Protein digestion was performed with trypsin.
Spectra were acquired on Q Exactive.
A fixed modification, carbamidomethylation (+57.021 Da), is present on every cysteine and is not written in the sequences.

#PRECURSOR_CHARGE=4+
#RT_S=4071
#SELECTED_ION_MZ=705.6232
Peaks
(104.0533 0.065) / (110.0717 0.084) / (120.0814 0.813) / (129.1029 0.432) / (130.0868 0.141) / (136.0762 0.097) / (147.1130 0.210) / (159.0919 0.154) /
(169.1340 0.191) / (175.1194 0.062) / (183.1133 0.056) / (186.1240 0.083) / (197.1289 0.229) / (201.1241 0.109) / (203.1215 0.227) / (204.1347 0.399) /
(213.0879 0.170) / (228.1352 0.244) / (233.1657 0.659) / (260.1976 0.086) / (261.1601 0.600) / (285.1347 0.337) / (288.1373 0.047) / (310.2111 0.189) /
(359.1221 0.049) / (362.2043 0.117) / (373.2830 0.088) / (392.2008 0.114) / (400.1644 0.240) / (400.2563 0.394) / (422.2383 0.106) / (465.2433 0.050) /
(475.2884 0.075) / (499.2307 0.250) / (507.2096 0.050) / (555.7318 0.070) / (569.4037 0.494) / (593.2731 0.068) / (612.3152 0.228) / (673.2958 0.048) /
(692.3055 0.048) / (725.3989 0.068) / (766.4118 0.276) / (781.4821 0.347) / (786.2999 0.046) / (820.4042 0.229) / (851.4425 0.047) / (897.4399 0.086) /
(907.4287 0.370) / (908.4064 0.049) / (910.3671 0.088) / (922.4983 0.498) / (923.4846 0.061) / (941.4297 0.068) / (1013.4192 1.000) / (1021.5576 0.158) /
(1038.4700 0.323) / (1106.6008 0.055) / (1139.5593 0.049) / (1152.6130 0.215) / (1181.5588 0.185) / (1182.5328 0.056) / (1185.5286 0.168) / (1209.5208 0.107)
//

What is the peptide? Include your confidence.
FHDVLLGDIEWKNEDINPDPVLLK (very high)

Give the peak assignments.
y1+ 147.1130, y2+ 260.1976, y3+ 373.2830, y5+ 569.4037, y7+ 781.4821, b2+ 285.1347, b3+ 400.1644, b4+ 499.2307, b5+ 612.3152, b6+ 725.3989, b8+ 897.4399, y1-H2O+ 129.1029, y1-NH3+ 130.0868, y10-NH3+ 1106.6008, y20-NH3++ 1152.6130, internal PVL 310.2111, internal NED 359.1221, internal HDVL 465.2433, immonium H 110.0717, immonium F 120.0814, immonium W 159.0919